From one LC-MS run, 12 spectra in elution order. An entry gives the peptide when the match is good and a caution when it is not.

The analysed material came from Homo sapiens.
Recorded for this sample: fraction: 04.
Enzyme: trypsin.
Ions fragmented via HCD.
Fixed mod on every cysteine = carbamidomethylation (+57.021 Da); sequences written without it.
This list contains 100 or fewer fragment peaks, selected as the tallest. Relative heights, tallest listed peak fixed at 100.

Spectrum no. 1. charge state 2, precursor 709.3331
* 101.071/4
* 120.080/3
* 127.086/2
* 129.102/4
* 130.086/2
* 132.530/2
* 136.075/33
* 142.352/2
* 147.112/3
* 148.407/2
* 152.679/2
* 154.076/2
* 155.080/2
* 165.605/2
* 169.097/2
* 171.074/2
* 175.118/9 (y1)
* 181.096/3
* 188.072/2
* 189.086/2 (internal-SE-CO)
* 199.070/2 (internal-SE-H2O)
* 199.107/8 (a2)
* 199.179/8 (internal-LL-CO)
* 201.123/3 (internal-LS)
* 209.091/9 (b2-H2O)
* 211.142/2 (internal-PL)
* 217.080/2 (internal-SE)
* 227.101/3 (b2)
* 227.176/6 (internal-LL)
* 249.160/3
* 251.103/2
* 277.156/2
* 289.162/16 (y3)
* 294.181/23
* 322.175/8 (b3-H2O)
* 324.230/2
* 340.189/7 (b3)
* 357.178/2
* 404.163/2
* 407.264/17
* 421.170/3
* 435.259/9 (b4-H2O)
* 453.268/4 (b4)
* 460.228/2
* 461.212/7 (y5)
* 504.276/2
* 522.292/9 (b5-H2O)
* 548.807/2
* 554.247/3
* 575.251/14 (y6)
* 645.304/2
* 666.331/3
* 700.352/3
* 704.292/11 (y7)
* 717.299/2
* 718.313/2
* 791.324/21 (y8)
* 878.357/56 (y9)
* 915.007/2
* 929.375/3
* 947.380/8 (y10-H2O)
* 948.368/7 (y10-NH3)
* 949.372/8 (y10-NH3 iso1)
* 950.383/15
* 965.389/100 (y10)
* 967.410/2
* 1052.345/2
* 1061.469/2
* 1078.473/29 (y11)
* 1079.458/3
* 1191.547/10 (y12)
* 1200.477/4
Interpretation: EPLLSSSENGN[+0.9840]GGR
P(correct): 0.85
Could also be: EPLLSSSEN[+0.9840]GNGGR (0.15)
Monoisotopic mass: 1416.6481 Da

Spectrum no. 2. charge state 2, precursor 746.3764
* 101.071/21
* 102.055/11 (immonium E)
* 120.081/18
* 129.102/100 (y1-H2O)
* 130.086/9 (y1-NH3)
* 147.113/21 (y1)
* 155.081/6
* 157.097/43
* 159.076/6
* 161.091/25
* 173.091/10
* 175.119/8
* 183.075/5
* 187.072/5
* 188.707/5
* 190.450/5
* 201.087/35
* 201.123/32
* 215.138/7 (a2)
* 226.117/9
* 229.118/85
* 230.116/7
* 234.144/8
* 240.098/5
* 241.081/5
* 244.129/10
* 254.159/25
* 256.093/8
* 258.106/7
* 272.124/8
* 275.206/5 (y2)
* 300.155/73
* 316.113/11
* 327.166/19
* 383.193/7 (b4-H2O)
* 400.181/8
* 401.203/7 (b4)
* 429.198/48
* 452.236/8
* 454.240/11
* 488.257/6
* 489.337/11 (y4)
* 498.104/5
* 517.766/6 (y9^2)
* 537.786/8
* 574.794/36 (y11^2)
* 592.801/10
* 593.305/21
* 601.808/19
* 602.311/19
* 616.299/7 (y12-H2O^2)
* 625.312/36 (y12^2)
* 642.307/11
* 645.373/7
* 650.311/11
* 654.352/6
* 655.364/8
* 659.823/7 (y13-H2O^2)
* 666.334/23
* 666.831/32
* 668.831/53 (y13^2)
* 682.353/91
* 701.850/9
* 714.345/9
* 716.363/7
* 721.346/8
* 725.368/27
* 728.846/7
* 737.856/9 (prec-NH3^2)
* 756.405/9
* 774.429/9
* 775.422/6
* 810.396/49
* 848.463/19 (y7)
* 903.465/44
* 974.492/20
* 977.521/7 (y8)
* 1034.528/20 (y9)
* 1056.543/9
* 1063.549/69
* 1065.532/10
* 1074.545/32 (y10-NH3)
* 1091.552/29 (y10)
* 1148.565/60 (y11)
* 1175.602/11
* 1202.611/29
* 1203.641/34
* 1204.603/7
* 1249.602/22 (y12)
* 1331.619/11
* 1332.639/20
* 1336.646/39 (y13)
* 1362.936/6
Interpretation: [+42.0106]-ISTGGGETEETLKK
P(correct): 0.90
Monoisotopic mass: 1490.7464 Da
Probably mixed in: LDAEPRPPPTQEAA, charge 2, m/z 746.38; its peaks: 161.09 is y2, 229.12 is b2, 300.16 is b3, 429.20 is b4, 810.40 is y8, 1063.55 is y10, 1202.61 is b11

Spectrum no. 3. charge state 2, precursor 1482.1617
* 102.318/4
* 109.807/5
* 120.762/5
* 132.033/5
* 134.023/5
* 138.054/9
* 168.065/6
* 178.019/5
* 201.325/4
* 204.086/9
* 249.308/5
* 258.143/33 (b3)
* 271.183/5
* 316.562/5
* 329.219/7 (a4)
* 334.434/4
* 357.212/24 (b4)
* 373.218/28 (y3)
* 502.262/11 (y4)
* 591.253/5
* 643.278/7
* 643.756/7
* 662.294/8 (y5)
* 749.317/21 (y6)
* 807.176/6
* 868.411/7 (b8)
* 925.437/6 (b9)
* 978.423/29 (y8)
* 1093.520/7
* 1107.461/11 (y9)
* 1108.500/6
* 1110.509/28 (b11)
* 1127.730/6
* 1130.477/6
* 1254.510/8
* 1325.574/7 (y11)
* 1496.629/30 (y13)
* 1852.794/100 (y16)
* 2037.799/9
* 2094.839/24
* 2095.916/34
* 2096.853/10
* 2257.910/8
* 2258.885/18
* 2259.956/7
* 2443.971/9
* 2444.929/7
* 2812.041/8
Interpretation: SVAVYGQYGGQPCVGNAFETQSCEPTR selected as M+1
P(correct): 0.90
Monoisotopic mass: 2961.3022 Da

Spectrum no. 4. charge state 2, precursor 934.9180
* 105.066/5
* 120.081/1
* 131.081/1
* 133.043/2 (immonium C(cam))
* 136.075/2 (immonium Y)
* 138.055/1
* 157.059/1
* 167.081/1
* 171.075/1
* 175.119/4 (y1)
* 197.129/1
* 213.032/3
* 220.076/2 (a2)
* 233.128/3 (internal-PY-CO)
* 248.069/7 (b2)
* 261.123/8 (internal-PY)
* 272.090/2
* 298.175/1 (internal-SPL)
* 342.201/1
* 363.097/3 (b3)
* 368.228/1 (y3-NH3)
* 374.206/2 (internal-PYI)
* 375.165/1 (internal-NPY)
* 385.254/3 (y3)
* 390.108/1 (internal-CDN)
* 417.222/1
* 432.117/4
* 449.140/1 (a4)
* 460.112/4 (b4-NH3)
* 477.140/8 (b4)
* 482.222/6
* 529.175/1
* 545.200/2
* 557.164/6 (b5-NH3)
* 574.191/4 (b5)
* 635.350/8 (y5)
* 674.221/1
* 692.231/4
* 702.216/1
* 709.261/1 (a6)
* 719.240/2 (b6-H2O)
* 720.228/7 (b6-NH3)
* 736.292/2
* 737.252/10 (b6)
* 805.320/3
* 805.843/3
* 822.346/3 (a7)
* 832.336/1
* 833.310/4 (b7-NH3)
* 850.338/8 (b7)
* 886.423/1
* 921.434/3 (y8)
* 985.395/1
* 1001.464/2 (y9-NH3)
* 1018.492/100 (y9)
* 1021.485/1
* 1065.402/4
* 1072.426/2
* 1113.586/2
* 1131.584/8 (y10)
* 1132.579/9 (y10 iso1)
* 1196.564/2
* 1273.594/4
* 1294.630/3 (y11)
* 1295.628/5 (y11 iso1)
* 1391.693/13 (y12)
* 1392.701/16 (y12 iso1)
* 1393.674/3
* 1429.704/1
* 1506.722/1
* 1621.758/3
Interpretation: SCDNPYIPNGDYSPLR selected as M+1
P(correct): 0.90
Monoisotopic mass: 1866.8207 Da

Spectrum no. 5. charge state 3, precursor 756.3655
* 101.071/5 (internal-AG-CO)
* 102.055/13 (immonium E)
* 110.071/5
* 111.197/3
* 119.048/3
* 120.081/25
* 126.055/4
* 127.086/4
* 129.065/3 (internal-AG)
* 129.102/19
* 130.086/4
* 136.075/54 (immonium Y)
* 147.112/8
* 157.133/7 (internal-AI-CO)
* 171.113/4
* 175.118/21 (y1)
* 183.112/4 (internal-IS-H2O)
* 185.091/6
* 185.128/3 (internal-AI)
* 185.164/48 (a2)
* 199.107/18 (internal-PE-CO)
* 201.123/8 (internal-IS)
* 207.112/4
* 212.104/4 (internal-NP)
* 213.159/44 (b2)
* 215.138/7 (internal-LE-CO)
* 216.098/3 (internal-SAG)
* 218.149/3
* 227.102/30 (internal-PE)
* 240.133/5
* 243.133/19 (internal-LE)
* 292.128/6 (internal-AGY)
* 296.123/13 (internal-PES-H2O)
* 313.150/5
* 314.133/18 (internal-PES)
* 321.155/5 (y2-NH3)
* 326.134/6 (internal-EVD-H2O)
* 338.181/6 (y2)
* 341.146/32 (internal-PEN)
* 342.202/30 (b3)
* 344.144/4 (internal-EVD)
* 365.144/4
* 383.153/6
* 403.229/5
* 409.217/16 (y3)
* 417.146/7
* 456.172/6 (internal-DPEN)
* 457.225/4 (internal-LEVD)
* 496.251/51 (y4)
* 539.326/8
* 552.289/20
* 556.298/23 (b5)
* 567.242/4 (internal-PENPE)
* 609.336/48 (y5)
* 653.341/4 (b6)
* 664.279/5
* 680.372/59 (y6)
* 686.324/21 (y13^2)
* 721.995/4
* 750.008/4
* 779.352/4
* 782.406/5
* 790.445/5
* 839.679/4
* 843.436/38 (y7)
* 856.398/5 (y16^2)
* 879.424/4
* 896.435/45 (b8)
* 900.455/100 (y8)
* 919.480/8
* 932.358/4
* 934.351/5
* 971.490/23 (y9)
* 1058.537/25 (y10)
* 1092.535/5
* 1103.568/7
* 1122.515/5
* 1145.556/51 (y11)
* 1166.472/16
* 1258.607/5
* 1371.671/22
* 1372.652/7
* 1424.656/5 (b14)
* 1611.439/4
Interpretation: VLEVDPENPESSAGYAISAYR
P(correct): 0.99
Monoisotopic mass: 2266.0754 Da

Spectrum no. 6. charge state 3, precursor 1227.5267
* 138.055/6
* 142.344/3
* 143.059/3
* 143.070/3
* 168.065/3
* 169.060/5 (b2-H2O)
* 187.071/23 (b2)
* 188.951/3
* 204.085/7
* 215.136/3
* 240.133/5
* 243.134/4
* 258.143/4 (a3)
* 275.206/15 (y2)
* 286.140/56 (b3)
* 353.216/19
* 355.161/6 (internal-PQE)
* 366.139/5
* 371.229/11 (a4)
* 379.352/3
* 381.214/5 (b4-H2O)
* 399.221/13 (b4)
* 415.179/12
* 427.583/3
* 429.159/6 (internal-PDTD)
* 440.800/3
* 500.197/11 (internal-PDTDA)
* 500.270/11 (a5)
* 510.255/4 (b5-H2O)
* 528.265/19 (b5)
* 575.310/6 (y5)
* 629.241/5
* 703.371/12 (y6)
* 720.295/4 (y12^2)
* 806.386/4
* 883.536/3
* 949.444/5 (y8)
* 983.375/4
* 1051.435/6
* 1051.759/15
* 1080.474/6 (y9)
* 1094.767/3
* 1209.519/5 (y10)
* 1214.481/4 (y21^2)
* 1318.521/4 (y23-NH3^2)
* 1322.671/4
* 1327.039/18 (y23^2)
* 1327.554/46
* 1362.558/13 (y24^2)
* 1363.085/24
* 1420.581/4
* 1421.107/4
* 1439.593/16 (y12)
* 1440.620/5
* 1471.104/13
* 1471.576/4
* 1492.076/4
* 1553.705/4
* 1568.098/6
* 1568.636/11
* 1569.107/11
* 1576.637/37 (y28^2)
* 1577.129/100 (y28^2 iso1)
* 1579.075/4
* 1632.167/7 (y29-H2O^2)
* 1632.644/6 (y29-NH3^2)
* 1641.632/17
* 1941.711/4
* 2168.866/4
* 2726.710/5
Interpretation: EGVIEPDTDAPQEMGDENAEITEEMMDQANDKK selected as M+1
P(correct): 0.45
Could also be: EGVIEPDTDAPQEMGDEN[+0.9840]AEITEEMMDQANDKK (0.30); EGVIEPDTDAPQ[+0.9840]EMGDENAEITEEMMDQANDKK (0.20)

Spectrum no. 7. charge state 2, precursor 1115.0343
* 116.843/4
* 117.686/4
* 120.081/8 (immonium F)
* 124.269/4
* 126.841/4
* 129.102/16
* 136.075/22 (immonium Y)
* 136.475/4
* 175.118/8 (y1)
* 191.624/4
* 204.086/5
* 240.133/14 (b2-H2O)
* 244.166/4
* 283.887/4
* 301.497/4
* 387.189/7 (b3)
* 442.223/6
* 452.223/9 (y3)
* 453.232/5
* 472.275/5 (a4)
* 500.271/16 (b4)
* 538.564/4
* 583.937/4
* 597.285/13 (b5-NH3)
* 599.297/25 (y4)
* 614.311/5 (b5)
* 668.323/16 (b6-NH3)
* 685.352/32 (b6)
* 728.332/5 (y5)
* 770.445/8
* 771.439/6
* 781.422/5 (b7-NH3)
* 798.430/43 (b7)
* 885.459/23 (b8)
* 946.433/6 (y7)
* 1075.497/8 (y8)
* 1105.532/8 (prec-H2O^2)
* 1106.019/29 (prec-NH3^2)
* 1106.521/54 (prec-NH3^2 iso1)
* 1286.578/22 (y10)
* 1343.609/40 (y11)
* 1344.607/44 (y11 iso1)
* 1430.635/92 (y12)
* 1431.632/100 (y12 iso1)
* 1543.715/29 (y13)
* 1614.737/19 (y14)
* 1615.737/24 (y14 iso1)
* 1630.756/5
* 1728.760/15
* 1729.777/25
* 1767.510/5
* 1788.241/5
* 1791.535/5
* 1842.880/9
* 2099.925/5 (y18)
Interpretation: KEELNAISGPNEFAEFYNR selected as M+1
P(correct): 0.90
Monoisotopic mass: 2227.0546 Da

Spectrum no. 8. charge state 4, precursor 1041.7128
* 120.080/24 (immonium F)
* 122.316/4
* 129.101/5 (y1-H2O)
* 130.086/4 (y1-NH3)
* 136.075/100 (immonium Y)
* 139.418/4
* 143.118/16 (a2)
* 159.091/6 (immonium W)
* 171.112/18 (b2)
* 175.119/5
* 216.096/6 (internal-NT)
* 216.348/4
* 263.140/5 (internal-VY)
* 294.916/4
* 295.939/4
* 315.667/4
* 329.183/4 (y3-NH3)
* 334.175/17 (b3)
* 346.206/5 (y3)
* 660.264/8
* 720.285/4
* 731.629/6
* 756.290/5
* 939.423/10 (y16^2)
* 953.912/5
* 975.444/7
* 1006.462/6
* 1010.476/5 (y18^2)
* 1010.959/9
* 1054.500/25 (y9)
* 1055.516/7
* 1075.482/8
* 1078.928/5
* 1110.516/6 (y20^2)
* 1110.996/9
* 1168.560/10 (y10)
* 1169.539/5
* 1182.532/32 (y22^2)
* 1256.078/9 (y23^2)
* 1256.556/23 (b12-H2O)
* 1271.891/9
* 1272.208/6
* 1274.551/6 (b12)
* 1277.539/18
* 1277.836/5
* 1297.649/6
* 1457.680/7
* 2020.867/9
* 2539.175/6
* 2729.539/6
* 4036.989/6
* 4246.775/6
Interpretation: AVYPEGDGNWANYNTFGSAEAATSDDYKNPGYYDIQAK selected as M+1
P(correct): 0.65
Could also be: AVYPEGDGNWANYNTFGSAEAATSDDYKN[+0.9840]PGYYDIQAK (0.20)

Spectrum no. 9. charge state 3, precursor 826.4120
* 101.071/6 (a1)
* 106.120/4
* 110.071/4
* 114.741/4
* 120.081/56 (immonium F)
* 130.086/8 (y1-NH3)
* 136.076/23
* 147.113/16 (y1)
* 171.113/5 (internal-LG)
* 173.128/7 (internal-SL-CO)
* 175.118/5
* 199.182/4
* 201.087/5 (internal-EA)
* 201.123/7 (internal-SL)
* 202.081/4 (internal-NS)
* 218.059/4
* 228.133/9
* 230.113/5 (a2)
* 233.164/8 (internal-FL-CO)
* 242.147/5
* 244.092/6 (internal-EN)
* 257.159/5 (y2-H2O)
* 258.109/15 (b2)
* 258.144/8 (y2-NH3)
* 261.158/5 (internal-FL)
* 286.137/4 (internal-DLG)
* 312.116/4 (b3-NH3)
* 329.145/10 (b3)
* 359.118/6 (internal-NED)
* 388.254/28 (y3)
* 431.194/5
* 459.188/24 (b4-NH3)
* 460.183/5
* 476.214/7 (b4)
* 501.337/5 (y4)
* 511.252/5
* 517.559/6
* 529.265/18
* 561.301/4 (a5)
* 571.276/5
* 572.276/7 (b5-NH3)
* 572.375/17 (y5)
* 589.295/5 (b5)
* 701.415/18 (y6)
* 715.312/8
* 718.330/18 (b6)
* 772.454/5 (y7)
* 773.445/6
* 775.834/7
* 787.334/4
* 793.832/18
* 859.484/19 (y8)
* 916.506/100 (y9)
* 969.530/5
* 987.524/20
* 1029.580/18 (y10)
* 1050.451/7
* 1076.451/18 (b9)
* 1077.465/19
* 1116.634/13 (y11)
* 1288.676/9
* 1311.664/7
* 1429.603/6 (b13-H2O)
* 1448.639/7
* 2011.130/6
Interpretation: QEAFLENEDLGNSLGSAEALLQK selected as M+1
P(correct): 0.85
Could also be: other (0.15)
Monoisotopic mass: 2475.2129 Da

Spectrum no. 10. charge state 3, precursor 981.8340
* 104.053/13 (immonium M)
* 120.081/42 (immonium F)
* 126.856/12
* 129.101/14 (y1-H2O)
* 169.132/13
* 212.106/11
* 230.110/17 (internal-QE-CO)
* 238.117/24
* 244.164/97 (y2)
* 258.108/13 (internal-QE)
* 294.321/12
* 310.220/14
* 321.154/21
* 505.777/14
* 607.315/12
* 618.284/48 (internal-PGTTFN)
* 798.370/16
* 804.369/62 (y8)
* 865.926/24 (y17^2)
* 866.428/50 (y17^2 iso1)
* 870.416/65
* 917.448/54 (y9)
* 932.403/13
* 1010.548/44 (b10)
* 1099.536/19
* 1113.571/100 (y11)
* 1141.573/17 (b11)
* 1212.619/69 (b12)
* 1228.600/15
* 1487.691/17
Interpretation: LPAAVSTLQEMAPGTTFNPVIGDSSVDPK selected as M+1
P(correct): 0.85
Could also be: other (0.15)
Monoisotopic mass: 2941.4743 Da

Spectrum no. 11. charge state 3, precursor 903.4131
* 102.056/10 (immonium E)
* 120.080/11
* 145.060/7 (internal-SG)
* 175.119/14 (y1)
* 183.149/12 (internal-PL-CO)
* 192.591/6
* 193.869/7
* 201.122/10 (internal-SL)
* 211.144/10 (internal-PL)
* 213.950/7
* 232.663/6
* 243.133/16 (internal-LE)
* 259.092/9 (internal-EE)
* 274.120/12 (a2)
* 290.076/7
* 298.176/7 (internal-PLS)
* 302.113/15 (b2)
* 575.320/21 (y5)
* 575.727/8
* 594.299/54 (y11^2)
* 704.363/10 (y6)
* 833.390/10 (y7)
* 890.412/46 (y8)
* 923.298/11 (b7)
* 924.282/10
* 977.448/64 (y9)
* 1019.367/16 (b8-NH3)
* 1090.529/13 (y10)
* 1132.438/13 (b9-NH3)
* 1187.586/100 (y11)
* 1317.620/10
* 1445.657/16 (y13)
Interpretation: DWECMNSLLLEEPLSGEEALTDR selected as M+1
P(correct): 0.80
Could also be: DWECMN[+0.9840]SLLLEEPLSGEEALTDR (0.10)

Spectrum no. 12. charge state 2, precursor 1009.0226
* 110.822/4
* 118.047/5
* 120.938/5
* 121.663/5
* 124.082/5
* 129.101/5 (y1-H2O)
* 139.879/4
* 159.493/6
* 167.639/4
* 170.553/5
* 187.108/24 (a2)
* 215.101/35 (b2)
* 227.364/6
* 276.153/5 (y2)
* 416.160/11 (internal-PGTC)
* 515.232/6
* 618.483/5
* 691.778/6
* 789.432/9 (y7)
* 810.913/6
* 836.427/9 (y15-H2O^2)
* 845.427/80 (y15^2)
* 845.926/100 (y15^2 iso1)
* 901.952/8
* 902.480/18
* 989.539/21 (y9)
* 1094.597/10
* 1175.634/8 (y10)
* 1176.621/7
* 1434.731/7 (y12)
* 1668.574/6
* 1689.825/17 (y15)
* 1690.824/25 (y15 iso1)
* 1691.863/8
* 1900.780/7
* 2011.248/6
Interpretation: DVLPGTCVWSIASELIEK
P(correct): 0.90
Monoisotopic mass: 2016.0238 Da